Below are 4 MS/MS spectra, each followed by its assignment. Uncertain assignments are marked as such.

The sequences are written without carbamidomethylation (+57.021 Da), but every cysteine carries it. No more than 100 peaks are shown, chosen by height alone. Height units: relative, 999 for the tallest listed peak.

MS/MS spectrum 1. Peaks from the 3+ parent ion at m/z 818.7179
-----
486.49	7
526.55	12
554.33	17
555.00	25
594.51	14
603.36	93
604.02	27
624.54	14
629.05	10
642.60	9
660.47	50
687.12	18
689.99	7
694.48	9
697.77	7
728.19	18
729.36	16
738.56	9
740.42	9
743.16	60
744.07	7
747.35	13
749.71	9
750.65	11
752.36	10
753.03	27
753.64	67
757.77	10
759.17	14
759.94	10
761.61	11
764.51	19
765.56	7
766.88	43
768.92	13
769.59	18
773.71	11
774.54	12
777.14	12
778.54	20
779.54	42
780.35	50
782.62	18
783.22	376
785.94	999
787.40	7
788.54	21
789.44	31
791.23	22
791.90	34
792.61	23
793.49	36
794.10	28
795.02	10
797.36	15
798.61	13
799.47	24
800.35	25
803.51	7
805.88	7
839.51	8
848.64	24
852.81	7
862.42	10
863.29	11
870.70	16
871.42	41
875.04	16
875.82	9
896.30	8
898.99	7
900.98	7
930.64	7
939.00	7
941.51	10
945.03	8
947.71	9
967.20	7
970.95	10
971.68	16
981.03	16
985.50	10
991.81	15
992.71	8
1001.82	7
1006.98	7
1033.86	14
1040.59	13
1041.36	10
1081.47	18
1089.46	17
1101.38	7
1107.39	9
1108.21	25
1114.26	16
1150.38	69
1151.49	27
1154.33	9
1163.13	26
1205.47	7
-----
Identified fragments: y10++ 603.36, y5 660.47, parent-H3PO4+++ 785.94, y13++ 791.90, b7 800.35, b16-H3PO4++ 848.64, b8 871.42, y20++ 1163.13
Call: KDEWGLAAPIS[+79.9663]PGPLT[+79.9663]PMREK picked at isotope +1
Confidence in the match: near certain, 99%
Not ruled out: none close
PTMs: phosphorylation on S11 and phosphorylation on T16
Matched intensity: 41%
Backbone bonds with an ion: 5 of 20

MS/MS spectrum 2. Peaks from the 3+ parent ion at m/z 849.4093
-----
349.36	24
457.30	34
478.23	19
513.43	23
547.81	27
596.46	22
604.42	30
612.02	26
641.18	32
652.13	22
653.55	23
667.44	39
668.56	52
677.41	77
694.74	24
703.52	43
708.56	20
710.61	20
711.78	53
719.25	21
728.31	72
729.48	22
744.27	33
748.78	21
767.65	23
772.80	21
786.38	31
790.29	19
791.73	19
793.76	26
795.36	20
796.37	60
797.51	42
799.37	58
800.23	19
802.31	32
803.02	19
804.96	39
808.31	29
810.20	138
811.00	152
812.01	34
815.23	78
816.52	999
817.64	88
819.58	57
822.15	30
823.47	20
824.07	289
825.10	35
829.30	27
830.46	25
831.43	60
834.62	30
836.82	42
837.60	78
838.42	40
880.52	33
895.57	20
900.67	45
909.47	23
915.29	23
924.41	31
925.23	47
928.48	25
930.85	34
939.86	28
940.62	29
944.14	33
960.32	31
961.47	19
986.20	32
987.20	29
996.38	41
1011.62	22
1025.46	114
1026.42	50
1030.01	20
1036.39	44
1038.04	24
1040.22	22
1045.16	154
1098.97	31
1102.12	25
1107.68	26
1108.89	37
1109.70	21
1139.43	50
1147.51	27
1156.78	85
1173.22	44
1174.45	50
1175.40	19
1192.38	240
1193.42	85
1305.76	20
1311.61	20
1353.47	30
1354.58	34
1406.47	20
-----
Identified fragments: y5 641.18, b13-H3PO4++ 711.78, y6 728.31, y6 isotope 729.48, b7 796.37, y14++ 811.00, y7 815.23, parent-H3PO4+++ 816.52, b8 924.41, y16++ 939.86, y9 1025.46, y9 isotope 1026.42, y18++ 1045.16, b19++ 1098.97, b20-H3PO4++ 1107.68, y19++ 1108.89, b10 1139.43, b20++ 1156.78, y10 1192.38, y10 isotope 1193.42, y12 1406.47
Call: SLKQPLEQSQTIS[+79.9663]PLSSYEDSK picked at isotope +1
Confidence in the match: near certain, 99%
Not ruled out: none close
PTMs: phosphorylation on S13
Matched intensity: 46%
Backbone bonds with an ion: 13 of 21

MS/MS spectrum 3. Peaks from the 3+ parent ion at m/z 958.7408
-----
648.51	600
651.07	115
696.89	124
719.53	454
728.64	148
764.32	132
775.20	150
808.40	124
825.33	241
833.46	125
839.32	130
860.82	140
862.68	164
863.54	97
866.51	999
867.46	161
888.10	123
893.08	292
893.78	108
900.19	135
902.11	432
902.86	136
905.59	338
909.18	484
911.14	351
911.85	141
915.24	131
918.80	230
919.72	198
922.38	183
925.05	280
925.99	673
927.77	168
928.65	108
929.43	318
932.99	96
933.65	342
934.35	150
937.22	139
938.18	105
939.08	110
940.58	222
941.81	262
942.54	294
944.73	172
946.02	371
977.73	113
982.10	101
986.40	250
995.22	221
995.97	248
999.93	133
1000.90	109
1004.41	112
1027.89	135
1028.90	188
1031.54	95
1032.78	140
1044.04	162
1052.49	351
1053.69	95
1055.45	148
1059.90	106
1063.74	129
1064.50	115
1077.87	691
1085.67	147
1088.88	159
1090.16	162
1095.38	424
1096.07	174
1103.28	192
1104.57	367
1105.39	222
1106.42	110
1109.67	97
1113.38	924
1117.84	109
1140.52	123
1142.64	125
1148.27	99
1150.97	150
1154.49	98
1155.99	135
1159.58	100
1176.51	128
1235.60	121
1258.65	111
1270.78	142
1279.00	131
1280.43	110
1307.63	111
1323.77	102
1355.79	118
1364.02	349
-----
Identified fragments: y6 648.51, y7 719.53, b14++ 825.33, y8 866.51, y8 isotope 867.46, y17++ 900.19, b16++ 911.14, parent-H3PO4+++ 925.99, b17-H2O++ 946.02, b18++ 1004.41, y10 1052.49, y10 isotope 1053.69, b19++ 1077.87, y20++ 1095.38, b20++ or b21-H3PO4++ 1113.38, b24++ or b12-H3PO4 1307.63, b25++ 1364.02
Call: S[+79.9663]EDDSAKFDSNEEDTASVFAPSFGLK picked at isotope +1
Confidence in the match: toss-up, 40%
Not ruled out: SEDDS[+79.9663]AKFDSNEEDTASVFAPSFGLK picked at isotope +1, long shot, 30%; SEDDSAKFDS[+79.9663]NEEDTASVFAPSFGLK picked at isotope +1, long shot, 20%

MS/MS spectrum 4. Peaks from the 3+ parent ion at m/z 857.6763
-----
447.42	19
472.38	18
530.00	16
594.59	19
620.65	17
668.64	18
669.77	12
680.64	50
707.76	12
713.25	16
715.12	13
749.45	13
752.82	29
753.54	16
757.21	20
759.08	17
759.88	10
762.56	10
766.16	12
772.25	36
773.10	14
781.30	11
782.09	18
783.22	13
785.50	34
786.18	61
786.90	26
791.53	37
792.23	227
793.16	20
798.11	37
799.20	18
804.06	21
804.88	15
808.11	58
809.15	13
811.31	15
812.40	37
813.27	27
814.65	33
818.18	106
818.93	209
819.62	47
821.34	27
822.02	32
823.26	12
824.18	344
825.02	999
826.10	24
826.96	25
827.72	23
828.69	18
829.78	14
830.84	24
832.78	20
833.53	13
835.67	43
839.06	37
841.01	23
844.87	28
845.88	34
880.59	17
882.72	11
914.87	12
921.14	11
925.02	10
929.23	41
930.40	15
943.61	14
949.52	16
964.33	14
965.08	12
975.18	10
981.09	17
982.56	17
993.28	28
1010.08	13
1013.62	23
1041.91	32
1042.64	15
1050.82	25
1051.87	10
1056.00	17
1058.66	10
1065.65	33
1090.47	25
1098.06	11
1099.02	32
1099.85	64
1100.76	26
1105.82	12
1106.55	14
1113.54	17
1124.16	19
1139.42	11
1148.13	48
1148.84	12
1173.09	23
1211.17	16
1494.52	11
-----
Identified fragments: b14-H3PO4++ 772.25, b14++ 821.34, parent-H3PO4+++ 825.02, b18-H3PO4++ 1013.62, y20-H3PO4++ 1099.02, y20++ 1148.13
Call: KFPDRLADDEGDS[+79.9663]DSES[+79.9663]VGQSR picked at isotope +1
Confidence in the match: toss-up, 50%
Not ruled out: KFPDRLADDEGDSDS[+79.9663]ES[+79.9663]VGQSR picked at isotope +1, long shot, 15%; KFPDRLADDEGDS[+79.9663]DSESVGQS[+79.9663]R picked at isotope +1, long shot, 10%; KFPDRLADDEGDS[+79.9663]DS[+79.9663]ESVGQSR picked at isotope +1, long shot, 10%

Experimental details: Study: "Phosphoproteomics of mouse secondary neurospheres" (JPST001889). The sample originates from Mus musculus. Proteolysis: trypsin. Tandem mass spectra were obtained on LTQ Orbitrap. Fragment masses are of low resolution, good to about 0.5 m/z.